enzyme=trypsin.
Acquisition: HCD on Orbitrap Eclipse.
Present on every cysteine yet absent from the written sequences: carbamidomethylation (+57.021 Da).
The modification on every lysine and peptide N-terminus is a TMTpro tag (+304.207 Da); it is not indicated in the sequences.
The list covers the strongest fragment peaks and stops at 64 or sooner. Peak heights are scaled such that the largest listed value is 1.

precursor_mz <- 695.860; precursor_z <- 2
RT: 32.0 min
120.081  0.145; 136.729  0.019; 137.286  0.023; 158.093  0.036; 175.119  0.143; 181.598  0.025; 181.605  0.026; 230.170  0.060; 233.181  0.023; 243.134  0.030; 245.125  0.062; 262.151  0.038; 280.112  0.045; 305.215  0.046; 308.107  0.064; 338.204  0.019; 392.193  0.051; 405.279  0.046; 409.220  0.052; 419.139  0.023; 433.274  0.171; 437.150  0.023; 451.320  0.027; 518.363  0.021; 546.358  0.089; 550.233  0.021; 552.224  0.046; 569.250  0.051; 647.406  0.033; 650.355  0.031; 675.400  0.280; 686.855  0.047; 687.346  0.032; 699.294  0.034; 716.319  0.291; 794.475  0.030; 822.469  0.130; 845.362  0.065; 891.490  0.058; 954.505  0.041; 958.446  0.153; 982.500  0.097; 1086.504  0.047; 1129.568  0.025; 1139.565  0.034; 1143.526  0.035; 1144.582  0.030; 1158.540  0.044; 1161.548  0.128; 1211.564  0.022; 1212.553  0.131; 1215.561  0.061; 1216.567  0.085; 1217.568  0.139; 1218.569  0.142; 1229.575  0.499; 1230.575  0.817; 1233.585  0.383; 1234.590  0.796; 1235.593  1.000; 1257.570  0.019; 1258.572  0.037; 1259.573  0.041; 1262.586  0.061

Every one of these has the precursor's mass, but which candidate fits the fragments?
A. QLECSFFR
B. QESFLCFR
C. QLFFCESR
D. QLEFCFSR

Chosen: D (QLEFCFSR). In terms of matched b and y ions, the counts are 7 for A, 3 for B, 7 for C and 13 for D.

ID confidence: 99%
Peaks accounted for: 175.119: y1; 262.151: y2; 409.220: y3; 569.250: y4; 716.319: y5; 845.362: y6; 958.446: y7; 433.274: b1; 546.358: b2; 675.400: b3; 822.469: b4; 982.500: b5; 1129.568: b6; 158.093: y1-NH3; 245.125: y2-NH3; 392.193: y3-NH3; 552.224: y4-NH3; 699.294: y5-NH3; 405.279: a1; 518.363: a2; 647.406: a3; 794.475: a4; 954.505: a5; 686.855: parent-H2O++; 687.346: parent-NH3++; 419.139: int(EFC-H2O); 437.150: int(EFC); 550.233: int(LEFC); 120.081: F immonium; 305.215: cleaved tag